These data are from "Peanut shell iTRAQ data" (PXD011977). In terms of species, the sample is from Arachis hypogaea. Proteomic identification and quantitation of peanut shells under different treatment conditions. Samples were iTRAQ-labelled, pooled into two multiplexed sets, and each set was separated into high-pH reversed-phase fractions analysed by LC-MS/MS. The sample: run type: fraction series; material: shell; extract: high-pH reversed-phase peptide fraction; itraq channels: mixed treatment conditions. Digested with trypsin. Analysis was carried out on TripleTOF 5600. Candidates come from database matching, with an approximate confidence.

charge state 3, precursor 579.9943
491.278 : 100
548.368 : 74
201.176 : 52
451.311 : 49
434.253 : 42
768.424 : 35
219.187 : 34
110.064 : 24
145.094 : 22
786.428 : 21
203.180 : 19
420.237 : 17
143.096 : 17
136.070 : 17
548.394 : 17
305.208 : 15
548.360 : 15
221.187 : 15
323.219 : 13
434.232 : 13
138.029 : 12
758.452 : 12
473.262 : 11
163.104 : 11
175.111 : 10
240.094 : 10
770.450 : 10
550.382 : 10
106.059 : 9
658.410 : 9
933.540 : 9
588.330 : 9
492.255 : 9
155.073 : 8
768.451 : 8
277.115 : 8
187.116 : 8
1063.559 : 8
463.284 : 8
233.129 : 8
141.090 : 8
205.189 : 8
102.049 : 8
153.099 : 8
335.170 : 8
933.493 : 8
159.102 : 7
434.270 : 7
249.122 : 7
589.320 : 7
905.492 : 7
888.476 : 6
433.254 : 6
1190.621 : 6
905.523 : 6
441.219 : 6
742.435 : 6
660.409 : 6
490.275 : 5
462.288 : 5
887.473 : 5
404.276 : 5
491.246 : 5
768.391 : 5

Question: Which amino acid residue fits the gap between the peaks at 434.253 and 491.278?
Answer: The step is 57.025; glycine (G) has residue mass 57.021 and matches it.

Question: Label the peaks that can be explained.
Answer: b2 at 491.278 | y2 at 548.368 | y1 at 451.311 | b1 at 434.253 | b5-H2O at 768.424 | b5 at 786.428 | b2-H2O at 473.262 | b3 at 588.330 | a2 at 463.284 | b6 at 933.493

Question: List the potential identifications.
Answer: (+304.21)-EGPPTFEQPK(+304.21) [99%]

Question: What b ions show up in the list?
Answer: b1, b2, b3, b5 and b6.

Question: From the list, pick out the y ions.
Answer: y1 and y2.

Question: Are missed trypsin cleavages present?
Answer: Zero.